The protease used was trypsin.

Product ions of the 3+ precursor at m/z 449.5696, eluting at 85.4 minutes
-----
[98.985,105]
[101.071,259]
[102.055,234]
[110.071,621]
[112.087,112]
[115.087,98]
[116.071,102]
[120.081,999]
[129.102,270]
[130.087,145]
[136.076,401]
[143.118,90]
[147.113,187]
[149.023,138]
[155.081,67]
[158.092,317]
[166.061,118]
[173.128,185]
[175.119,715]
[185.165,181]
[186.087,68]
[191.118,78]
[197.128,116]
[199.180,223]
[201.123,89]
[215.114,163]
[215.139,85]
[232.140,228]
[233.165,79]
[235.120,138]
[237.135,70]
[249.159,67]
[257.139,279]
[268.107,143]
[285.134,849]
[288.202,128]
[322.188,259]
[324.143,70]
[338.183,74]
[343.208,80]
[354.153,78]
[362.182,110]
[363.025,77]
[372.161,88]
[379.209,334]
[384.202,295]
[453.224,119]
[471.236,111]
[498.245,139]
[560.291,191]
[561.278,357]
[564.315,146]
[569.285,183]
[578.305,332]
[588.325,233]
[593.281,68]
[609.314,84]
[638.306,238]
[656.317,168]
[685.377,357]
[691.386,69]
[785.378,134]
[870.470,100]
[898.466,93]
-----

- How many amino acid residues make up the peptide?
  It has 12 residues.

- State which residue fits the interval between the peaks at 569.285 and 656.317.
  The separation is 87.032, consistent with serine (S) at residue mass 87.032.

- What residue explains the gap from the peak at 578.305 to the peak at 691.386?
  Difference 113.081, in line with leucine or isoleucine (L/I) (residue mass 113.084).

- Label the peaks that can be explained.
    175.12 y1
  232.14 y2
  379.21 y3
  578.31 y5
  691.39 y6
  285.13 b2
  384.20 b3
  498.25 b4
  569.29 b5
  656.32 b6
  158.09 y1-NH3
  215.11 y2-NH3
  362.18 y3-NH3
  561.28 y5-NH3
  638.31 b6-H2O
  257.14 a2
  173.13 internal SL-CO
  186.09 internal NA
  201.12 internal SL
  237.14 internal HV
  101.07 imm(Q)
  110.07 imm(H)
  112.09 imm(R-NH3)
  120.08 imm(F)

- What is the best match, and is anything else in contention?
  FHVNASLQAFGR (confident)

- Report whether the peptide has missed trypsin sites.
  Count: 0.

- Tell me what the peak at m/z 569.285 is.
  What appears at m/z 569.285 is b5, namely the first 5 residues (FHVNA), charge 1+.

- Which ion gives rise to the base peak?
  The m/z 120.081 peak is imm(F), meaning the immonium ion of phenylalanine.